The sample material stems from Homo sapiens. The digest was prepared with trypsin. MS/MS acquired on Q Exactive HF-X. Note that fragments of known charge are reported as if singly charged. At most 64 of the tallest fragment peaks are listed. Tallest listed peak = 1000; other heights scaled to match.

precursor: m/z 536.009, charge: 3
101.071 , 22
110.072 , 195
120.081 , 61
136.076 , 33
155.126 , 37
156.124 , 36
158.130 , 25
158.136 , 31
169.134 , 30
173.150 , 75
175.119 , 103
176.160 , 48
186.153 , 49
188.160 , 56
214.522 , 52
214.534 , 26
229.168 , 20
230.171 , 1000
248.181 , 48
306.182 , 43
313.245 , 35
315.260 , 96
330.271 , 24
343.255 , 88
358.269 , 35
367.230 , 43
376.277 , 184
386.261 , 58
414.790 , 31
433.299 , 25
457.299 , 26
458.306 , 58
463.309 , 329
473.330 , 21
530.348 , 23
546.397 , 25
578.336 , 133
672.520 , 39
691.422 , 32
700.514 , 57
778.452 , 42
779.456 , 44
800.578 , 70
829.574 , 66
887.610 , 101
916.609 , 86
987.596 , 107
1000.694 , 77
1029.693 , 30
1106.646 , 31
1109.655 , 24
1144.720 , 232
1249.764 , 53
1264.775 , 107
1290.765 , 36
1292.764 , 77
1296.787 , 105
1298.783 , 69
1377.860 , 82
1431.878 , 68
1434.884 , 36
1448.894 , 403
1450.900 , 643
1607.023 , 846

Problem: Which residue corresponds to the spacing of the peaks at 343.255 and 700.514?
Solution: For a gap of 357.259, the match is lysine (K) with a TMT 6/10/11-plex tag, with residue mass 357.258.

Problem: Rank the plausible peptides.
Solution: [+229.1629]-IK[+229.1629]QSIDSK[+229.1629]
Certainty: 0.99

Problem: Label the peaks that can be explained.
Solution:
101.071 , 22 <immonium Q>
110.072 , 195 <?>
120.081 , 61 <?>
136.076 , 33 <?>
155.126 , 37 <?>
156.124 , 36 <?>
158.130 , 25 <?>
158.136 , 31 <?>
169.134 , 30 <?>
173.150 , 75 <?>
175.119 , 103 <?>
176.160 , 48 <?>
186.153 , 49 <?>
188.160 , 56 <?>
214.522 , 52 <?>
214.534 , 26 <?>
229.168 , 20 <?>
230.171 , 1000 <whole tag>
248.181 , 48 <?>
306.182 , 43 <?>
313.245 , 35 <?>
315.260 , 96 <a1>
330.271 , 24 <?>
343.255 , 88 <b1>
358.269 , 35 <y1-H2O>
367.230 , 43 <?>
376.277 , 184 <y1>
386.261 , 58 <?>
414.790 , 31 <b3 2+>
433.299 , 25 <?>
457.299 , 26 <?>
458.306 , 58 <b4 2+>
463.309 , 329 <y2>
473.330 , 21 <?>
530.348 , 23 <?>
546.397 , 25 <?>
578.336 , 133 <y3>
672.520 , 39 <a2>
691.422 , 32 <y4>
700.514 , 57 <b2>
778.452 , 42 <y5>
779.456 , 44 <?>
800.578 , 70 <a3>
829.574 , 66 <?>
887.610 , 101 <?>
916.609 , 86 <?>
987.596 , 107 <?>
1000.694 , 77 <?>
1029.693 , 30 <?>
1106.646 , 31 <?>
1109.655 , 24 <?>
1144.720 , 232 <?>
1249.764 , 53 <?>
1264.775 , 107 <?>
1290.765 , 36 <?>
1292.764 , 77 <?>
1296.787 , 105 <?>
1298.783 , 69 <?>
1377.860 , 82 <?>
1431.878 , 68 <?>
1434.884 , 36 <?>
1448.894 , 403 <?>
1450.900 , 643 <?>
1607.023 , 846 <?>